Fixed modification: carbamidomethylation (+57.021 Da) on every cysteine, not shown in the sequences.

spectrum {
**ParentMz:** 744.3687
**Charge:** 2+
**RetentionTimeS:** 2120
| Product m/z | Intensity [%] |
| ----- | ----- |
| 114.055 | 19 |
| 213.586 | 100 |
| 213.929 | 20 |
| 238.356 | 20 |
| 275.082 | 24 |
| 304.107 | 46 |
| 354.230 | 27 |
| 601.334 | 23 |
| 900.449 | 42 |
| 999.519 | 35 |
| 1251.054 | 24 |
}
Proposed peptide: NCTIVSPDAGGAK(ac)R (good)
Chemical formula: C60H102N20O22S; Backbone bonds with an ion: 4 of 13; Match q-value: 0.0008; Order not shown by the fragments: N1-C2, T3-I4, S6-D8, A9-R14
Annotated peaks:
  275.08 b2
  601.33 y6
  900.45 y9
  999.52 y10

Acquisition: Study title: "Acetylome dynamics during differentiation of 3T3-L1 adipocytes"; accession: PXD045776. Organism(s): Mus musculus. Conditions of this sample: strain: 3T3-L1; material: differentiating adipocyte cells; extract: acetyl-lysine peptide immunoaffinity enrichment. The enzyme used for digestion was trypsin. Acquired on Q Exactive HF.